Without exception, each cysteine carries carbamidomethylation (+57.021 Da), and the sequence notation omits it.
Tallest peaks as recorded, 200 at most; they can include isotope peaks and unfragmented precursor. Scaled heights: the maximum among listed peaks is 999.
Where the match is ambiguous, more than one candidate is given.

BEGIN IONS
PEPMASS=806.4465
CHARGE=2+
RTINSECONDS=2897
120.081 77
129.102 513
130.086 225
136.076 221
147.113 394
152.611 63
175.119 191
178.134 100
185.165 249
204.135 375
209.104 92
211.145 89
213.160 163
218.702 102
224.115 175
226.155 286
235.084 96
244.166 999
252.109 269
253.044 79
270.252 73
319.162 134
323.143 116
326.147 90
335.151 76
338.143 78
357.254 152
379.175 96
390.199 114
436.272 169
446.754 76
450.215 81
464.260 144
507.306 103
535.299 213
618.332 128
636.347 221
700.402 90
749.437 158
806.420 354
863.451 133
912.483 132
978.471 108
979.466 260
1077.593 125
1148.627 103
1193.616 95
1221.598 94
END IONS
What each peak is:
  147.113 y1 +K
  244.166 y2 +P
  357.254 y3 +L
  700.402 y7
  863.451 y8 +Y
  1077.593 y10 +TL
  1148.627 y11 +A
  213.160 b2 +LV
  464.260 b4 +NH
  535.299 b5 +A
  636.347 b6 +T
  749.437 b7 +L
  912.483 b8 +Y
  129.102 y1-H2O
  130.086 y1-NH3
  226.155 y2-H2O
  618.332 b6-H2O
  185.165 a2
  507.306 a5
  209.104 internal HA
  211.145 internal LP
  224.115 internal NH-CO
  252.109 internal NH
  136.076 imm(Y)
Proposed sequence: LVNHATLYGTGQLPK
Assignment confidence: very high, 99%
Modifications: none
Monoisotopic mass: 1610.8780 Da
Bonds covered: 9 of 14
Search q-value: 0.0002
Species: Proteus mirabilis
Observed mass: 1610.878 Da
Specificity: one end was not made by the enzyme
Order taken from the database: L1-V2, N3-H4, G9-Q12

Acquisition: Organisms in this study: Candida albicans and Proteus mirabilis HI4320. Pellets were bead-beaten in SDS lysis buffer; supernatants were concentrated on C4 SPE. Proteins were reduced, alkylated, acetone-precipitated and digested with trypsin/LysC. Nano-LC on a 50 cm C18 column, positive ESI, Q Exactive HF data-dependent Top15 HCD, label-free. The protease used was trypsin. Instrument = Q Exactive HF.